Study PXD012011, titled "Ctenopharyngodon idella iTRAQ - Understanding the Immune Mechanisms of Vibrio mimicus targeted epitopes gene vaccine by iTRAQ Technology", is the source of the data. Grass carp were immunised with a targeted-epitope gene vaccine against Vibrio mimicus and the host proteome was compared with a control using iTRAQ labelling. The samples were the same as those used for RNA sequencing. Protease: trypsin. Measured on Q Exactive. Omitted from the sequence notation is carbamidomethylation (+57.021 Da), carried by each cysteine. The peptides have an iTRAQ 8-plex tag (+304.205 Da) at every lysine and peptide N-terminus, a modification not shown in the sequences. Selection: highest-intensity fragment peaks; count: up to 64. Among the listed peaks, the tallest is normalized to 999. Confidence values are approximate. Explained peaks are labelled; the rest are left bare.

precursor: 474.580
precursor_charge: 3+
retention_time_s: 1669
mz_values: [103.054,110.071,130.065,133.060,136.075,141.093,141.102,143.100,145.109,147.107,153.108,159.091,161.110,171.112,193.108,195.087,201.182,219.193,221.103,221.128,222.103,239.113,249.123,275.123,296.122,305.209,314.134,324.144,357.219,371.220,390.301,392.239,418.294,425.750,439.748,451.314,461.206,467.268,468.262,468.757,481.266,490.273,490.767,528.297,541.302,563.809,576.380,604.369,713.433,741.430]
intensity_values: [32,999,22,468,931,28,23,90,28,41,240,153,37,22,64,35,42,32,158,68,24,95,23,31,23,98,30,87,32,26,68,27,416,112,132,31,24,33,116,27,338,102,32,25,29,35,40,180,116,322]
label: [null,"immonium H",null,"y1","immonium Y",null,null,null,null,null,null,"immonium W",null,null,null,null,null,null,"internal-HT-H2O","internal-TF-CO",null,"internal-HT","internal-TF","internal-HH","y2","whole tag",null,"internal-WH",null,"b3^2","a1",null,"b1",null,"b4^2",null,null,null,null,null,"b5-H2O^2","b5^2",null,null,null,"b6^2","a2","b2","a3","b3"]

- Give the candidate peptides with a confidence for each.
  IWHHTFYN (prob. 0.99)

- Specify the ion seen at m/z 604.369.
  Identity of m/z 604.369: b2 - the first 2 residues (IW), charge 1+.